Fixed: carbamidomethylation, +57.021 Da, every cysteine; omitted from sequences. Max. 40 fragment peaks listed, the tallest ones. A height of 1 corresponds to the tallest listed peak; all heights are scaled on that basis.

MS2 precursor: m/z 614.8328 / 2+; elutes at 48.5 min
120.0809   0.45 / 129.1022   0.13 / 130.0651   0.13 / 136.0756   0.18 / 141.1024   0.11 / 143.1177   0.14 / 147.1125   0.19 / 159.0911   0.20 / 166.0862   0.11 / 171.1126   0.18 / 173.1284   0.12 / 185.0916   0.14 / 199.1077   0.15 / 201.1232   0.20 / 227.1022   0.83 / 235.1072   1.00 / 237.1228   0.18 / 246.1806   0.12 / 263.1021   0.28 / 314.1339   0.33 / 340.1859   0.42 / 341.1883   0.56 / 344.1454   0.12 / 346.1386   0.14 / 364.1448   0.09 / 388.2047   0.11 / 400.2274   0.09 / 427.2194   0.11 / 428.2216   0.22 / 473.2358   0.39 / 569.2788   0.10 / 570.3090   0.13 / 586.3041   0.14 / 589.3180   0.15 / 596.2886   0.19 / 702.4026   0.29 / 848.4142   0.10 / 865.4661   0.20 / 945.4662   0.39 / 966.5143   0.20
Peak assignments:
y1 +K: 147.1125
y7: 848.4142
y8 +P: 945.4662
y8^2+: 473.2358
b2 +GL: 171.1126
y1-18: 129.1022
a2: 143.1177
W immonium: 159.0911
Proposed peptide: GLIPADLDTWK (highly likely, 90%)
Mods: none | Elemental formula: C57H89N13O17 | Theoretical neutral mass: 1227.6499 Da | Mass error: +0.9 ppm | Bond coverage: 4 of 10 | Precursor neutral mass: 1227.651 Da

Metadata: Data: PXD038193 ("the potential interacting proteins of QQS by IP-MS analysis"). Source species: Arabidopsis thaliana. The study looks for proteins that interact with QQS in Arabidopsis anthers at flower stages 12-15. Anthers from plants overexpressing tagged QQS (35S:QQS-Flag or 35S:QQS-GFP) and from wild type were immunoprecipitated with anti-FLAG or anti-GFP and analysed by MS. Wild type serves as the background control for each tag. Sample conditions: material: anthers; time: flower stage 12-15; genotype: QQS overexpression (35S:QQS-Flag); extract: anti-FLAG immunoprecipitation. Protein cleavage by trypsin. Measured on LTQ (HCD).